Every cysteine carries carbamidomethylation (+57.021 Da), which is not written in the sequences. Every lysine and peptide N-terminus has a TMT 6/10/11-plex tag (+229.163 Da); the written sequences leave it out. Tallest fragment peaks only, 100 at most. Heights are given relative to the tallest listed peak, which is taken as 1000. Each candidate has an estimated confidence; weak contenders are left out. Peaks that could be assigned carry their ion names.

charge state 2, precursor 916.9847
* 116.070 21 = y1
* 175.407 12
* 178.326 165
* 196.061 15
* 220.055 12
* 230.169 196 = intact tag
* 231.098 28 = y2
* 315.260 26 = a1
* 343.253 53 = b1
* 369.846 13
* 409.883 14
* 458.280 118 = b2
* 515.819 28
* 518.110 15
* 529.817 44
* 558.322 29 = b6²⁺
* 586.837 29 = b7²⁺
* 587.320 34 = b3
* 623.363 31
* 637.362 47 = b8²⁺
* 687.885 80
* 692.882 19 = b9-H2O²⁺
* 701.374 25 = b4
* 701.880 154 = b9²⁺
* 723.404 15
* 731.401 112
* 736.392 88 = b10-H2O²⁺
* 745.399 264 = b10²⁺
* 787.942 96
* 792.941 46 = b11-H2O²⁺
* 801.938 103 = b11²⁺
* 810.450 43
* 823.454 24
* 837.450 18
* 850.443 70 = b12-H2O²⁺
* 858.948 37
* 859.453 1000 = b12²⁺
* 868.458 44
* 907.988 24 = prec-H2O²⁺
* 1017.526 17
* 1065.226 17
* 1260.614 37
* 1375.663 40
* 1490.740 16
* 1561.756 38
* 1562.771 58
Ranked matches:
#1 LDENKGGTESLDP: very strong, 99%
PTMs: only the fixed ones; Calculated monoisotopic mass: 1831.9569 Da; Mass error: -1.1 ppm; Intensity explained: 70%; Bond coverage: 11 of 12; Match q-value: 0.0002; From protein: Chromatin assembly factor 1 subunit B (CHAF1B, Q13112); Position in protein: 547-559; Organism: Homo sapiens

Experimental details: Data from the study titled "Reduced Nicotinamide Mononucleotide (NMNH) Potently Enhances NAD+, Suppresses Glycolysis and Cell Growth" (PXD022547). Biological source: Homo sapiens. Sample details: material: cultured cells. For digestion, trypsin was used. Fragmentation: HCD; instrument: Orbitrap Fusion Lumos.